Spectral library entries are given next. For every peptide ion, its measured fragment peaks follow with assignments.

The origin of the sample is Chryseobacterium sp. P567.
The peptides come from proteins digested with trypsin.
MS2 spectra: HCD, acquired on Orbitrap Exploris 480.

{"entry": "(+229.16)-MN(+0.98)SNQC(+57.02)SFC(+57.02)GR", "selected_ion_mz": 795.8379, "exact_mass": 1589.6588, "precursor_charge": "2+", "mz": [112.087, 120.081, 132.229, 133.043, 158.093, 159.584, 165.102, 175.119, 176.159, 188.159, 202.078, 225.166, 230.170, 232.141, 238.520, 261.164, 304.010, 333.215, 347.674, 358.229, 361.211, 375.144, 376.272, 447.312, 472.701, 475.255, 476.239, 486.284, 539.236, 563.271, 626.272, 677.312, 732.445, 741.329, 744.377, 750.334, 786.305, 786.833, 787.325, 787.407, 805.372, 847.466, 859.396, 896.344, 914.361, 965.398, 1052.429, 1115.431, 1144.531, 1164.716, 1230.458, 1361.497, 1386.435, 1415.511, 1416.513, 1432.532, 1432.732, 1433.535, 1433.722, 1436.538, 1581.890], "height": [7, 8, 2, 5, 7, 3, 5, 13, 4, 6, 100, 3, 40, 4, 3, 4, 5, 9, 4, 10, 8, 10, 4, 28, 6, 4, 20, 4, 5, 4, 6, 15, 23, 5, 10, 10, 5, 10, 12, 9, 6, 6, 26, 5, 13, 6, 8, 17, 10, 8, 13, 6, 5, 5, 8, 18, 5, 44, 10, 7, 5], "label": ["immonium R-17", "immonium F", "", "immonium C(cam)", "y1-17", "", "", "y1", "", "", "", "", "intact tag", "y2", "", "", "", "a1", "", "", "b1", "y3-17", "", "", "", "", "b2", "", "y4", "b3", "y5", "b4", "", "", "", "", "y6", "parent-18^2", "parent-17^2", "", "b5", "", "", "y7-18", "y7", "b6", "b7", "y9", "", "", "y10", "", "", "", "", "", "", "", "", "", ""]}
Conf.: near certain

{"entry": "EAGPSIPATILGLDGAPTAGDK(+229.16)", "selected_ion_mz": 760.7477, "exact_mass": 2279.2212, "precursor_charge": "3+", "mz": [110.071, 116.070, 120.081, 136.076, 143.118, 145.097, 155.081, 159.091, 167.081, 169.097, 169.133, 171.113, 173.055, 173.092, 181.097, 183.076, 183.149, 185.092, 197.128, 199.107, 201.087, 202.078, 211.144, 224.103, 226.119, 228.134, 230.170, 242.113, 252.134, 270.144, 280.165, 286.140, 337.186, 343.161, 355.234, 365.217, 376.276, 377.171, 383.229, 396.188, 399.223, 406.172, 408.223, 409.234, 424.182, 442.194, 447.312, 448.208, 468.317, 473.329, 489.359, 491.260, 491.302, 496.313, 509.271, 519.251, 527.283, 535.323, 537.266, 544.365, 548.323, 553.337, 555.276, 619.361, 632.369, 659.392, 720.408, 730.391, 744.441, 751.340, 781.445, 799.451, 806.401, 817.460, 824.412, 838.466, 845.465, 864.424, 888.498, 891.491, 901.477, 902.490, 909.503, 919.489, 937.494, 945.516, 952.410, 960.519, 969.409, 970.415, 977.510, 1003.540, 1032.562, 1060.546, 1074.576, 1089.594, 1107.602, 1196.533, 1197.547, 1230.651], "height": [10, 3, 13, 33, 8, 3, 7, 5, 7, 7, 4, 24, 3, 10, 14, 4, 7, 4, 6, 14, 3, 25, 4, 8, 3, 3, 35, 4, 18, 13, 3, 7, 4, 4, 6, 9, 65, 15, 11, 4, 5, 13, 4, 40, 11, 5, 4, 15, 3, 7, 5, 4, 12, 7, 8, 11, 7, 6, 20, 39, 52, 5, 10, 45, 3, 12, 32, 8, 3, 5, 7, 8, 7, 100, 5, 6, 4, 7, 4, 3, 4, 8, 3, 8, 6, 9, 5, 3, 4, 5, 6, 5, 4, 8, 4, 4, 4, 3, 9, 5], "label": ["", "", "", "", "int(LG-28)", "", "int(GP)", "", "int(PS-18)", "int(PA)", "", "int(LG)", "int(DG)", "a2", "int(PT-18)", "b2-18", "int(IP-28)", "int(PS)", "", "int(PT)", "b2", "", "int(IP)", "int(GPS-18)", "int(AGP)", "", "intact tag", "int(GPS)", "int(PAT-18)", "int(PAT)", "", "int(GLD)", "", "int(GLDG)", "", "", "y1", "", "int(IPAT)", "", "int(LGLD)", "", "", "y6^2", "b5-18", "b5", "", "", "", "", "", "", "y2", "int(PATIL)", "", "", "a6", "", "b6-18", "", "y3", "int(PATILG)", "b6", "y4", "", "", "y5", "", "", "", "", "y6-18", "b9-18", "y6", "b9", "", "", "", "y7", "", "", "", "a10", "b10-18", "b10", "y8", "", "", "", "", "", "", "b11-18", "y9", "", "b12-18", "b12", "", "", "y11"]}
Conf.: near certain

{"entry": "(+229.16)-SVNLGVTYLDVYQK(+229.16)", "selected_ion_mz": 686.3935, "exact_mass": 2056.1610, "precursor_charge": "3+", "mz": [110.071, 119.049, 120.081, 136.075, 173.149, 175.156, 181.097, 183.112, 187.107, 197.128, 201.123, 202.077, 212.103, 219.113, 229.118, 230.170, 235.144, 237.123, 240.134, 244.157, 248.181, 249.159, 258.144, 265.118, 277.154, 292.128, 311.171, 312.156, 315.259, 317.202, 322.202, 334.202, 343.254, 350.713, 353.217, 375.273, 376.275, 392.181, 400.247, 416.270, 430.286, 433.253, 441.766, 447.312, 450.771, 473.328, 475.343, 486.322, 487.307, 489.358, 491.282, 493.229, 501.324, 504.334, 509.299, 523.299, 530.313, 543.372, 544.374, 557.349, 587.415, 590.370, 614.407, 615.408, 629.384, 632.362, 643.396, 649.398, 650.365, 658.460, 667.397, 683.397, 689.437, 699.423, 700.418, 719.391, 722.364, 766.465, 771.492, 799.486, 804.466, 832.476, 856.506, 864.471, 872.539, 881.491, 882.518, 892.471, 900.533, 911.531, 947.502, 994.576, 1035.605, 1044.559, 1045.586, 1062.567, 1063.597, 1157.638, 1176.681, 1291.708], "height": [4, 4, 9, 100, 3, 2, 2, 5, 5, 3, 5, 21, 5, 2, 4, 37, 3, 19, 11, 2, 3, 6, 4, 12, 4, 2, 2, 2, 2, 4, 8, 3, 3, 11, 2, 2, 63, 9, 5, 6, 2, 3, 21, 4, 17, 3, 5, 4, 12, 2, 3, 7, 3, 49, 3, 4, 29, 2, 7, 2, 2, 7, 4, 34, 4, 2, 25, 2, 3, 4, 66, 2, 3, 2, 70, 10, 2, 16, 11, 41, 2, 5, 5, 2, 2, 32, 39, 3, 32, 2, 2, 9, 3, 2, 5, 2, 10, 3, 2, 9], "label": ["", "", "", "immonium Y", "", "", "", "int(VT-18)", "", "", "int(VT)", "", "", "", "int(LD)", "intact tag", "", "int(TY-28)", "int(GVT-18)", "y2-17^2", "", "int(YL-28)", "int(GVT)", "int(TY)", "int(YL)", "int(YQ)", "", "", "", "b1", "", "y3^2", "", "", "", "", "y1", "int(YLD)", "", "b2", "", "", "", "", "", "", "", "y2-18", "y2-17", "", "", "int(TYLD)", "", "y2", "", "", "b3", "", "", "", "", "", "", "", "", "", "b4", "", "y3-17", "", "y3", "b5-17", "", "", "b5", "", "", "y4", "a6", "b6", "", "", "", "y5-17", "a7", "y5", "b7-18", "", "b7", "", "", "y6", "a8", "", "b8-18", "", "b8", "y7", "b9", "b10"]}
Conf.: near certain

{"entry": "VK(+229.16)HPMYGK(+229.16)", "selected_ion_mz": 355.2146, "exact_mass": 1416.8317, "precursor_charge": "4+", "mz": [110.071, 112.087, 115.086, 116.071, 119.049, 120.081, 136.076, 141.102, 153.102, 157.125, 158.092, 175.119, 188.160, 188.641, 201.105, 202.078, 217.152, 229.100, 229.129, 230.170, 235.119, 248.166, 248.180, 249.501, 262.164, 265.502, 275.705, 283.702, 288.695, 297.198, 297.700, 310.689, 313.244, 316.707, 317.202, 324.231, 325.689, 330.271, 331.254, 332.229, 333.200, 346.227, 348.150, 359.249, 366.160, 367.748, 373.747, 375.274, 376.199, 376.276, 386.260, 388.241, 397.749, 411.746, 432.295, 433.297, 436.276, 441.339, 447.313, 457.334, 464.271, 479.280, 480.256, 493.279, 495.321, 495.352, 507.313, 523.318, 534.268, 535.309, 537.278, 550.402, 551.294, 552.293, 554.303, 555.301, 566.398, 593.388, 594.392, 596.360, 632.408], "height": [26, 3, 5, 4, 8, 4, 100, 2, 7, 12, 8, 14, 2, 3, 6, 11, 2, 4, 2, 30, 6, 1, 3, 15, 4, 3, 4, 5, 5, 3, 65, 17, 2, 2, 3, 1, 1, 2, 1, 6, 1, 21, 3, 1, 1, 14, 7, 1, 1, 46, 8, 2, 19, 18, 2, 59, 2, 1, 1, 21, 10, 3, 3, 2, 1, 1, 4, 8, 1, 11, 1, 2, 4, 11, 7, 9, 3, 1, 30, 8, 1], "label": ["immonium H", "", "", "", "", "", "immonium Y", "", "", "", "", "", "", "y1^2", "int(PM-28)", "", "y2^2", "int(PM)", "", "intact tag", "int(HP)", "", "", "", "", "", "", "", "b3-18^2", "", "b3^2", "", "", "", "", "", "", "", "", "", "", "b4^2", "", "y1-17", "int(HPM)", "", "", "", "", "y1", "", "", "", "b5^2", "", "y2", "", "", "", "b2", "", "", "", "b6^2", "int(K(+229.16)H)", "", "", "", "", "", "", "", "", "", "", "", "a3", "", "b3", "y3", ""]}
Conf.: near certain